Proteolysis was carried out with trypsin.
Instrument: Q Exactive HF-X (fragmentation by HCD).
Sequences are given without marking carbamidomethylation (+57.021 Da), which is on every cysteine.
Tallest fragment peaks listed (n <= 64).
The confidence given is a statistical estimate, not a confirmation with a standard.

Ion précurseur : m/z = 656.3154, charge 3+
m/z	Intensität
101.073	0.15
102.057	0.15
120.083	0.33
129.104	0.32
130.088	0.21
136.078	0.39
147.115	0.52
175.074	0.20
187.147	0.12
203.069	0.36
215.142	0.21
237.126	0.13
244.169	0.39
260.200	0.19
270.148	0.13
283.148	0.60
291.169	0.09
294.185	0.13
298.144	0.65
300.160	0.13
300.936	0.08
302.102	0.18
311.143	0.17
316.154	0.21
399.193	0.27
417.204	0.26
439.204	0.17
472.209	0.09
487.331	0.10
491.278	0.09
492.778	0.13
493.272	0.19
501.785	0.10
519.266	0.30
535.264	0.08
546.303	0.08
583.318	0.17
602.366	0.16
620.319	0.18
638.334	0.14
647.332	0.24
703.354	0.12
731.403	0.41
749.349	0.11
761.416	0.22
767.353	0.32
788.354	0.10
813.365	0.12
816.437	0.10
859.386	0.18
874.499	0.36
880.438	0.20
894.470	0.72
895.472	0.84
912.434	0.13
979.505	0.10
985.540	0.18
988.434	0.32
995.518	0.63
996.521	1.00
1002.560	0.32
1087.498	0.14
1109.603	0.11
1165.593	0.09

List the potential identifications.
MLHEYNAEVIM(ox)TPMGSK, probability 0.98

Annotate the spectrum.
m/z 102.057: imm. E
m/z 129.104: y1-H2O
m/z 130.088: y1-NH3
m/z 136.078: imm. Y
m/z 147.115: y1
m/z 291.169: y3
m/z 519.266: y5
m/z 620.319: y6
m/z 647.332: y12++
m/z 703.354: y7-CH4SO
m/z 749.349: y7-H2O
m/z 767.353: y7
m/z 788.354: b6
m/z 816.437: y8-CH4SO
m/z 859.386: b7
m/z 880.438: y8
m/z 979.505: y9
m/z 988.434: b8
m/z 1087.498: b9

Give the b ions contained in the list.
b6, b7, b8 and b9.